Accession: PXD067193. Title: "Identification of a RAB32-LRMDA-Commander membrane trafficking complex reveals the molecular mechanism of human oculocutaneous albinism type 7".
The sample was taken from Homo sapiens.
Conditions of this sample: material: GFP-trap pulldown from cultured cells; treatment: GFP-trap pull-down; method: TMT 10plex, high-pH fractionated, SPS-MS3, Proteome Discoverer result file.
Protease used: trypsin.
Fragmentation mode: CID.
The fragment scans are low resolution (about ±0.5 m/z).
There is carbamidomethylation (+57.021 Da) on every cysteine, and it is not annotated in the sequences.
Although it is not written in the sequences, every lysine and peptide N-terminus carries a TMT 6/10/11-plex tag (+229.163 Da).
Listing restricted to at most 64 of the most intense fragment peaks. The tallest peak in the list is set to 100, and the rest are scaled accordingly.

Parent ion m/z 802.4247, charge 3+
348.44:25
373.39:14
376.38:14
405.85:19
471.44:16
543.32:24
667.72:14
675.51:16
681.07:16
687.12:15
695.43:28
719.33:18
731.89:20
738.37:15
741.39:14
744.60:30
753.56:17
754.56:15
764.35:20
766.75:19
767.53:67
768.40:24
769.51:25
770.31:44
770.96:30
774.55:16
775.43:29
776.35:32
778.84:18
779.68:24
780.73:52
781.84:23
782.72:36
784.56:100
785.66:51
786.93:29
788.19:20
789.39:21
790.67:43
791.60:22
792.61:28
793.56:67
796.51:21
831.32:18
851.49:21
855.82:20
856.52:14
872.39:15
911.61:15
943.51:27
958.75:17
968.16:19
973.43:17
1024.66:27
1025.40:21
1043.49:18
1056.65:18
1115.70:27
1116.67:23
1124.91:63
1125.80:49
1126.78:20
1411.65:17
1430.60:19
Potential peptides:
1. QLLCGAAIGTHEDDKYR 99%
Calculated monoisotopic mass: 2404.2575 Da
Explained intensity: 25%
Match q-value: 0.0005
Protein: Inosine-5'-monophosphate dehydrogenase 2 (IMPDH2, P12268)
Protein positions: 243-259
Protein's organism: Homo sapiens
Precursor neutral mass: 2404.252 Da
Stretches of unproven order: G5-A6, G9-E12, K15-R17
Peak assignments:
695.43: y3
348.44: y3²⁺
405.85: y4²⁺
675.51: y9²⁺
767.53: y11²⁺
831.32: y13²⁺
911.61: y14²⁺
968.16: y15²⁺
1024.66: y16²⁺
471.44: b2
872.39: b6
943.51: b7
1056.65: b8
741.39: b12²⁺
855.82: b14²⁺
731.89: y10²⁺ or b12-H2O²⁺
744.60: b4 or b16³⁺
796.51: parent-H2O³⁺